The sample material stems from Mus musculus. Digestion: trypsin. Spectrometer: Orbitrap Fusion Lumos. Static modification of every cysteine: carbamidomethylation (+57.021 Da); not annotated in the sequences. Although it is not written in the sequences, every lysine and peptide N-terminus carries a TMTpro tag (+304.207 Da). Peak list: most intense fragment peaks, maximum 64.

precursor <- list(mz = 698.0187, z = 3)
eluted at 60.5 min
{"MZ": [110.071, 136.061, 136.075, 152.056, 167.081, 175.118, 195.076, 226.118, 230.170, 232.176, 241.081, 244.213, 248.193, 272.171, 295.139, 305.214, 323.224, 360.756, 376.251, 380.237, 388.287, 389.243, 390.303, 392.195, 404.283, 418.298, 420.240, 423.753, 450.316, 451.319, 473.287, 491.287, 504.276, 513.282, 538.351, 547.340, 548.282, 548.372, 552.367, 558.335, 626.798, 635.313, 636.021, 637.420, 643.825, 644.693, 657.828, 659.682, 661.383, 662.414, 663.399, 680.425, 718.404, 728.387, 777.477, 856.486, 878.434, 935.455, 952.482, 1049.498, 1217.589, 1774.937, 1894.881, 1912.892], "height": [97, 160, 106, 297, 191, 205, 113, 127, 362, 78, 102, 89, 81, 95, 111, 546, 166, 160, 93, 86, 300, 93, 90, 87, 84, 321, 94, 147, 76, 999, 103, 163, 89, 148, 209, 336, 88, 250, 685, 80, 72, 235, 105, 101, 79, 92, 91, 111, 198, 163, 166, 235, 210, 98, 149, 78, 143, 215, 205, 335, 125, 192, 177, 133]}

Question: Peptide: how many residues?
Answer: 13 residues in total.

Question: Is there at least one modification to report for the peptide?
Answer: Yes, record phosphorylation on S9.

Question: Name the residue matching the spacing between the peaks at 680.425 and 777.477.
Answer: The observed gap, 97.052, agrees with the residue mass of proline (P), 97.053.

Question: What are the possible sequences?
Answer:
- LENGCGNVS(+79.97)PQTK: very high, 99%

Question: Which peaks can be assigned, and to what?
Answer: int(PQ) = 226.118, tag ion = 305.214, y_4-H2O++ = 380.237, y_4++ = 389.243, a_1 = 390.303, b_1 = 418.298, y_5-H3PO4++ = 423.753, y_1 = 451.319, y_6-H3PO4++ = 473.287, b_2 = 547.340, y_2 = 552.367, b_3 = 661.383, y_3-H2O = 662.414, y_3-NH3 = 663.399, y_3 = 680.425, b_4 = 718.404, y_4 = 777.477, b_5 = 878.434, b_6 = 935.455, b_7 = 1049.498, b_9-H3PO4 = 1217.589

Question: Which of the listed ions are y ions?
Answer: y1, y2, y3 and y4.

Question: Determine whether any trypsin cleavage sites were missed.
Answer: Count: 0.